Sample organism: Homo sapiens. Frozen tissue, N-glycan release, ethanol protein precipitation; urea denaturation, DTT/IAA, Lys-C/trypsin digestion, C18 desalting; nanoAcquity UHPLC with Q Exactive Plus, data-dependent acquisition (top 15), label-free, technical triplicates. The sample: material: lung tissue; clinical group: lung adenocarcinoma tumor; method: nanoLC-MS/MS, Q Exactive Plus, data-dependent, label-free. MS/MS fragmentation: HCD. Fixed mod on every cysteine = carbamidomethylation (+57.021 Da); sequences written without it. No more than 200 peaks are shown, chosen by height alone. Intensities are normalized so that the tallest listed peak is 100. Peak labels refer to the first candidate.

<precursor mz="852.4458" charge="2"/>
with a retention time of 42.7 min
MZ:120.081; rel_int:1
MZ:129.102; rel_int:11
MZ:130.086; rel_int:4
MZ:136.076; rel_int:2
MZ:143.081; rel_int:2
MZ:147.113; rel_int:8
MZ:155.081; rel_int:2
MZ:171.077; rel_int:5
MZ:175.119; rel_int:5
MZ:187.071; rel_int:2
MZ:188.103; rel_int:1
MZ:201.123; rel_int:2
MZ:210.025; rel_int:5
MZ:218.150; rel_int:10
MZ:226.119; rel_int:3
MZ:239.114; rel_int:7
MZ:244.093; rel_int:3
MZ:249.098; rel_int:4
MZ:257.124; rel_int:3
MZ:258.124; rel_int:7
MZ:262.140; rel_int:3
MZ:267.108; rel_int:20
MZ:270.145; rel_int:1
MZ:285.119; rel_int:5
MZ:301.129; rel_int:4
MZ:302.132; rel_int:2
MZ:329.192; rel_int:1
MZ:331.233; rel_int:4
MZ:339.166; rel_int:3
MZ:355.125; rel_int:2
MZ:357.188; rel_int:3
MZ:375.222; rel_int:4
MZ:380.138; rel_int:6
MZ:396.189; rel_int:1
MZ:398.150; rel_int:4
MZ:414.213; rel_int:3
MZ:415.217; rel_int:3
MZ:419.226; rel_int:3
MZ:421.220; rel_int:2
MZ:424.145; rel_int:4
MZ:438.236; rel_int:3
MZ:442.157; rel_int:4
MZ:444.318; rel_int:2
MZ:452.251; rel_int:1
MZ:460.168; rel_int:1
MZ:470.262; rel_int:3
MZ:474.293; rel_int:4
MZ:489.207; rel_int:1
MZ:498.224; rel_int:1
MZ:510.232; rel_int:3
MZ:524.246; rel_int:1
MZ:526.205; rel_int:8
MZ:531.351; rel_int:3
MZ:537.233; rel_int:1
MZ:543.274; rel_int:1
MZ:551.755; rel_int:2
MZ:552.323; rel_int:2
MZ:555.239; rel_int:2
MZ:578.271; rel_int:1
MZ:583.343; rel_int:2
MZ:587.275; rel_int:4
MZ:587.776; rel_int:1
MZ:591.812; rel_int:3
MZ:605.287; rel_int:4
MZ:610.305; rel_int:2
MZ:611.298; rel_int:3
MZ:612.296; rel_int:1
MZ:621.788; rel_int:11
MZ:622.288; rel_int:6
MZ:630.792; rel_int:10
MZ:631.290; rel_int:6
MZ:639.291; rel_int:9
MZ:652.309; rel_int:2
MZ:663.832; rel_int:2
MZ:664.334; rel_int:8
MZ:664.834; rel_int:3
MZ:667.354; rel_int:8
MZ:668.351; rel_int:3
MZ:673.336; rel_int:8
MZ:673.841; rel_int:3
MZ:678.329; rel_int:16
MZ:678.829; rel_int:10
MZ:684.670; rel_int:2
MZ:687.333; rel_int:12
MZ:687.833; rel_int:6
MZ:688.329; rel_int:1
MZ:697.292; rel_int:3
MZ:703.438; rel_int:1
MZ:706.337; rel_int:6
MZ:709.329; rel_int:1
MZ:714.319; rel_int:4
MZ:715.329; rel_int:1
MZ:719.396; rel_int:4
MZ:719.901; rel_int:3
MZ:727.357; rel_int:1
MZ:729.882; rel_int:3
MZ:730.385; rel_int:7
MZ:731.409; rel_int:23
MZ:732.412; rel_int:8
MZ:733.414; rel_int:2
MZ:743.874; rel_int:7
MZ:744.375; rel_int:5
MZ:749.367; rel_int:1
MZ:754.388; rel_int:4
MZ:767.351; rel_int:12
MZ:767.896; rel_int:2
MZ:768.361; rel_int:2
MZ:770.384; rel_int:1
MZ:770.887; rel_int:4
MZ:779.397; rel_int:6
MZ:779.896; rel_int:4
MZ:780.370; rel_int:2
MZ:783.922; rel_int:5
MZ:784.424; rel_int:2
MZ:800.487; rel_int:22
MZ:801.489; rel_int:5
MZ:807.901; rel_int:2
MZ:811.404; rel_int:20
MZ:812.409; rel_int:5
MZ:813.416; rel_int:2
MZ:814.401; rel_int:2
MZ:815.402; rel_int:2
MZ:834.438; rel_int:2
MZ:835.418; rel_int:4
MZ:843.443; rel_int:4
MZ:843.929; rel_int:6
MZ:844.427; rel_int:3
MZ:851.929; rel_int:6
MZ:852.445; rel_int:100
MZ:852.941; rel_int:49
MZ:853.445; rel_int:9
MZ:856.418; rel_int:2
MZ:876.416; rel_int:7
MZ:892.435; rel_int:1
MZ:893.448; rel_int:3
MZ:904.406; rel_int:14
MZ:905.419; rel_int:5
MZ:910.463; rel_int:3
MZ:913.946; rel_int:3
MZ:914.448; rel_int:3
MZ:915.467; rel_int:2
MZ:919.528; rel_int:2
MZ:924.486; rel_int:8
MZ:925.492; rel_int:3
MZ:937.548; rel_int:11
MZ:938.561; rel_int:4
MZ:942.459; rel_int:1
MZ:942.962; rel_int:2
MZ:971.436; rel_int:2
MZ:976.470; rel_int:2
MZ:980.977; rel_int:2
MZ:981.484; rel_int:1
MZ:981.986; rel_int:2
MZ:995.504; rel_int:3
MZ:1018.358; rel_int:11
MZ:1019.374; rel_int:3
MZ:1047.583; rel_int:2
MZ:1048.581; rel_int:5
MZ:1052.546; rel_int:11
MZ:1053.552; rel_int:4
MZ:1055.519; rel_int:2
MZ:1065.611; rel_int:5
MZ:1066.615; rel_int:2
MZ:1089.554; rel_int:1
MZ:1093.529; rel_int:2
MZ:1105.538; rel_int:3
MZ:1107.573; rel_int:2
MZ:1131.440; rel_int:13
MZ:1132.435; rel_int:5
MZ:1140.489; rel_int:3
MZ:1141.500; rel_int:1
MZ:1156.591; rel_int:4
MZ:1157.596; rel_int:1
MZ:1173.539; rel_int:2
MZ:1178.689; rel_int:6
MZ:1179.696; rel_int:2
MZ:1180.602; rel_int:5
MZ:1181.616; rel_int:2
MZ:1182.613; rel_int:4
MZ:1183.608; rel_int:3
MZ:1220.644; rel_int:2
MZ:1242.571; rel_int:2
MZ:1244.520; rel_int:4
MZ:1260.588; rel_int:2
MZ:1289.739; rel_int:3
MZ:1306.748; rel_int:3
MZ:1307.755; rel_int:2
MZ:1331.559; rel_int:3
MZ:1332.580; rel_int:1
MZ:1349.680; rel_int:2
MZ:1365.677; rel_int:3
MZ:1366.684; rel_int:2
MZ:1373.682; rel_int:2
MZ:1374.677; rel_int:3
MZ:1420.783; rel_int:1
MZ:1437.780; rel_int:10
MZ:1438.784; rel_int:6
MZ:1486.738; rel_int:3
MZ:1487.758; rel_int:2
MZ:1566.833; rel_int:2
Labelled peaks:
m/z 852.445: parent^2
m/z 852.941: parent^2 13C
m/z 800.487: y8
m/z 267.108: b2
m/z 678.329: b12-18^2
m/z 904.406: b7
m/z 687.333: b12^2
m/z 767.351: b6
m/z 937.548: y9
m/z 621.788: b11-18^2
m/z 129.102: y1-18
m/z 678.829: b12-18^2 13C
m/z 630.792: b11^2
m/z 218.150: y2
m/z 1437.780: y13
m/z 853.445: parent^2 13C2
m/z 639.291: b5
m/z 147.113: y1
m/z 526.205: b4
m/z 876.416: a7
m/z 743.874: b13^2
m/z 239.114: a2
m/z 843.929: parent-17^2
m/z 1438.784: y13 13C
m/z 631.290: b11^2 13C
m/z 622.288: b11-18^2 13C
m/z 687.833: b12^2 13C
m/z 779.397: b14^2
m/z 1178.689: y11
m/z 380.138: b3-18
m/z 801.489: y8 13C
m/z 1065.611: y10
m/z 744.375: b13^2 13C
m/z 783.922: y14^2
m/z 1048.581: y10-17
m/z 331.233: y3
m/z 843.443: parent-18^2
m/z 130.086: y1-17
m/z 587.275: b10^2
m/z 779.896: b14^2 13C
m/z 719.396: y13^2
m/z 770.887: b14-17^2
m/z 249.098: b2-18
m/z 398.150: b3
m/z 611.298: a5
m/z 1486.738: b13
m/z 844.427: parent-17^2 13C
m/z 1306.748: y12
m/z 719.901: y13^2 13C
m/z 531.351: y5
m/z 470.262: int PTASL
m/z 768.361: b6 13C
m/z 201.123: y2-17
m/z 1179.696: y11 13C
m/z 1260.588: b11
m/z 1566.833: y14
m/z 444.318: y4
m/z 1047.583: y10-18
m/z 1307.755: y12 13C
m/z 919.528: y9-18
m/z 1066.615: y10 13C
m/z 583.343: int PTASLI
m/z 1173.539: b10
m/z 784.424: y14^2 13C
m/z 551.755: b9^2
m/z 1242.571: b11-18
m/z 770.384: b14-18^2
m/z 270.145: int PTA
m/z 587.776: b10^2 13C
m/z 578.271: b10-18^2
m/z 703.438: y7
m/z 612.296: a5 13C
m/z 688.329: b12^2 13C2
Assignment: HEMQIQHPTASLIAK [near certain]
Modified residues: none
Calculated mass: 1702.8825 Da
Precursor error: -3.2 ppm
Matched intensity: 55%
Backbone bonds with an ion: 14 of 14
Organism: Homo sapiens